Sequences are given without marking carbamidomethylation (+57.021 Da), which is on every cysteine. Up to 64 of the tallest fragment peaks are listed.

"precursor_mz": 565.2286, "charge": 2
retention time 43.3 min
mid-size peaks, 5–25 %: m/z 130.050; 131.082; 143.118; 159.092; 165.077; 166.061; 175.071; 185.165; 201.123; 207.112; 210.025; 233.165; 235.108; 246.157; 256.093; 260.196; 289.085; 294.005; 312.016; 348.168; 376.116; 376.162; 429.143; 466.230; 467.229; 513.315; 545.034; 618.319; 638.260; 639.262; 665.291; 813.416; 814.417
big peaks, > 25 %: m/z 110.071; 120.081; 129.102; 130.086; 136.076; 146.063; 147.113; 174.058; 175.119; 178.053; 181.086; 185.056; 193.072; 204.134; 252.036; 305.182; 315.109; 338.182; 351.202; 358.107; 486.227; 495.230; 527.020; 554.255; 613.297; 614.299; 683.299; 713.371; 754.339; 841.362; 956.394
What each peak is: 175.119 y1 | 338.182 y2 | 467.229 y3 | 554.255 y4 | 683.299 y5 | 754.339 y6 | 841.362 y7 | 956.394 y8 | 174.058 b1 | 289.085 b2 | 376.116 b3 | 665.291 y5-H2O | 358.107 b3-H2O | 429.143 b4-H2O | 146.063 a1 | 136.076 imm Y
Peptide matches:
1. [+42.0106]-MDSAESEYR | 99%
Elemental formula: C45H68N12O20S; Calculated monoisotopic mass: 1128.4394 Da; Share of listed intensity explained: 35%; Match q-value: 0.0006; Order not fixed by the main ion series: none

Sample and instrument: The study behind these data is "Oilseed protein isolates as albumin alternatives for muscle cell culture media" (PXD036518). Recorded for this sample: organism: Brassica napus; material: rapeseed protein isolate; extract: alkaline extraction, acid precipitation, soluble at pH 7.2, ultrafiltration 3 kDa. Peptides were produced with trypsin as the protease. MS/MS on Orbitrap Exploris 480, fragmentation by HCD.